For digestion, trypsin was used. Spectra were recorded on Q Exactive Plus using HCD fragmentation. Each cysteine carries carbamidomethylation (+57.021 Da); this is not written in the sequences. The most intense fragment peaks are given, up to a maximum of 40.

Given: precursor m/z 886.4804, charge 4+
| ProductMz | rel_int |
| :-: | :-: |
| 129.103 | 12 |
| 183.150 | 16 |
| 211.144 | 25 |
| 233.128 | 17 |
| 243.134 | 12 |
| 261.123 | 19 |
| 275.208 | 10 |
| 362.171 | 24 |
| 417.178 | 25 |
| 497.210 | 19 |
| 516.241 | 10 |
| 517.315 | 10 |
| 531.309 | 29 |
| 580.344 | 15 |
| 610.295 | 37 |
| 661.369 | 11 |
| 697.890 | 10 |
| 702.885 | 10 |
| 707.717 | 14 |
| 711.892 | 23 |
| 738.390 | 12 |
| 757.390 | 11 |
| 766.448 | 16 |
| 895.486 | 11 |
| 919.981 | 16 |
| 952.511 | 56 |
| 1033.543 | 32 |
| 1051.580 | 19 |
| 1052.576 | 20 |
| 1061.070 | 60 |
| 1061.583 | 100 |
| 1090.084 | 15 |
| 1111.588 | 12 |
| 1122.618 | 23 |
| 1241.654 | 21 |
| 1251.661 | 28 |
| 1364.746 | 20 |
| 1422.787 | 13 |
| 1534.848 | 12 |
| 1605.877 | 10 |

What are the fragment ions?
275.208 is y2 +KK, 580.344 is y5 +SAF, 766.448 is y7 +SV, 895.486 is y8 +E, 952.511 is y9 +G, 1051.580 is y10 +V, 1122.618 is y11 +A, 1251.661 is y12 +E, 1364.746 is y13 +I, 1534.848 is y15 +GI, 1605.877 is y16 +A, 1061.070 is y21 2+, 707.717 is y21 3+, 1111.588 is y22 2+ +T, 1241.654 is y24 2+ +PY, 497.210 is b5, 610.295 is b6 +I, 738.390 is b7 +K, 531.309 is b10 2+ +PLL, 661.369 is b12 2+ +PY, 1422.787 is b13 +T, 711.892 is b13 2+, 919.981 is b17 2+, 1033.543 is b20 2+ +VAG, 1090.084 is b21 2+ +I, 129.103 is y1-H2O, 702.885 is b13-H2O 2+, 183.150 is int PL-CO, 211.144 is int PL, 233.128 is int PY-CO, 243.134 is int IE, 261.123 is int PY, 362.171 is int PYT, 417.178 is int PGFD, 1052.576 is y10 M+1

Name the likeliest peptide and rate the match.
SGTHNIKPLLPYTPGFDVAGIIEAVGESVSAFKK
Confidence: high

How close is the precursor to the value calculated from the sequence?
Theory gives m/z 886.4778; the error is then +2.9 ppm.

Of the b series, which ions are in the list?
b5, b6, b7, b10, b12, b13, b17, b20 and b21.

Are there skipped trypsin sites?
1 left uncut: after K33.

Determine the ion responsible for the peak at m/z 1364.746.
The ion observed at m/z 1364.746 is y13. It represents the last 13 residues (IEAVGESVSAFKK), charge 1+.